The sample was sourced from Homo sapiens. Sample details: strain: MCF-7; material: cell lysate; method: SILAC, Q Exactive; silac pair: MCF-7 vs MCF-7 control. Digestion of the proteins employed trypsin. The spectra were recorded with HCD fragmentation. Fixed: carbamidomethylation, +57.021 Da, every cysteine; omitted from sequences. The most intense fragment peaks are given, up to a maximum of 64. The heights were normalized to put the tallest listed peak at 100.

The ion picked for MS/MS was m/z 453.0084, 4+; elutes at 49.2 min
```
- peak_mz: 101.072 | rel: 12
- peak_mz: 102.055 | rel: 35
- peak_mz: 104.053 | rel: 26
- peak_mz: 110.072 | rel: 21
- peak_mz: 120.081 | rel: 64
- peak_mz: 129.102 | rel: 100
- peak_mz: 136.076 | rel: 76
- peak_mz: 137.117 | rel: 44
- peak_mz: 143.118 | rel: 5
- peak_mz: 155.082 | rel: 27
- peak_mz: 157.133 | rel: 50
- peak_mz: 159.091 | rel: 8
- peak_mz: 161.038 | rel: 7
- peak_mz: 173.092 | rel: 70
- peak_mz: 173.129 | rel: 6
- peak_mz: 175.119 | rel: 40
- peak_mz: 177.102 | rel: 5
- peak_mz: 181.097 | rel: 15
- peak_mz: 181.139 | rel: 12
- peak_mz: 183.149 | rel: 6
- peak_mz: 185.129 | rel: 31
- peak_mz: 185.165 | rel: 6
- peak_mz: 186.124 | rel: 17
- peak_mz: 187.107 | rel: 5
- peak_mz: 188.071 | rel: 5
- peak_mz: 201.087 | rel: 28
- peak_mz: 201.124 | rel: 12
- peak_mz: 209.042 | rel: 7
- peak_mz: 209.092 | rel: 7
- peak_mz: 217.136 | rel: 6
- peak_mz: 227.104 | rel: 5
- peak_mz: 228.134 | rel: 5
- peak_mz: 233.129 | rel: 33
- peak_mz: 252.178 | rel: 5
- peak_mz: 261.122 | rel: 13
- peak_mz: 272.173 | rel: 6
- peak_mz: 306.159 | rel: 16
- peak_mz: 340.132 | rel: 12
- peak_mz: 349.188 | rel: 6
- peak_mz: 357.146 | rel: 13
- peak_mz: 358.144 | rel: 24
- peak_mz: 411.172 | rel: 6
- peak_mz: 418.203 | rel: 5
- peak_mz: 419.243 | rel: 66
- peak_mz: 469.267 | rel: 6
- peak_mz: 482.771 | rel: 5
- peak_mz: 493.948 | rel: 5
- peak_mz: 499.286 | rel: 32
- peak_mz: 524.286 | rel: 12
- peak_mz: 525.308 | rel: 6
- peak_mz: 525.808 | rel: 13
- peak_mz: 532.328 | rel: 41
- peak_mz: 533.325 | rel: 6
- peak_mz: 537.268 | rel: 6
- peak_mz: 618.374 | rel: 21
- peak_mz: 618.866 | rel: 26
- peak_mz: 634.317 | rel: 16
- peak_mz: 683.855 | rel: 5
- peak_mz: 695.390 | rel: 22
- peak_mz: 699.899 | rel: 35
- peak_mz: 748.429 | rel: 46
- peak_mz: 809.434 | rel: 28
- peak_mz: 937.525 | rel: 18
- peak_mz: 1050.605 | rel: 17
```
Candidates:
#1 LAEPYGKIKNYILMR (prob. 99%)
Modified residues: none
Formula: C84H137N21O21S
Monoisotopic mass: 1808.0019 Da
Matched intensity: 60%
Bond coverage: 12 of 14
Protein: Matrin-3 (MATR3, P43243)
Position in protein: 516-530
Protein's organism: Homo sapiens
Order taken from the database: L1-A2, G6-K7
Peak labels: 175.119 (y1), 306.159 (y2), 419.243 (y3), 532.328 (y4), 695.390 (y5), 809.434 (y6), 937.525 (y7), 469.267 (y7^2), 1050.605 (y8), 525.808 (y8^2), 618.374 (y10^2), 699.899 (y11^2), 748.429 (y12^2), 499.286 (y12^3), 185.129 (b2), 157.133 (a2), 173.092 (internal AE-28), 186.124 (internal GK), 201.087 (internal AE), 209.092 (internal EP-18), 227.104 (internal EP), 233.129 (internal PY-28), 261.122 (internal PY), 349.188 (internal YGK), 102.055 (imm. E), 104.053 (imm. M), 136.076 (imm. Y)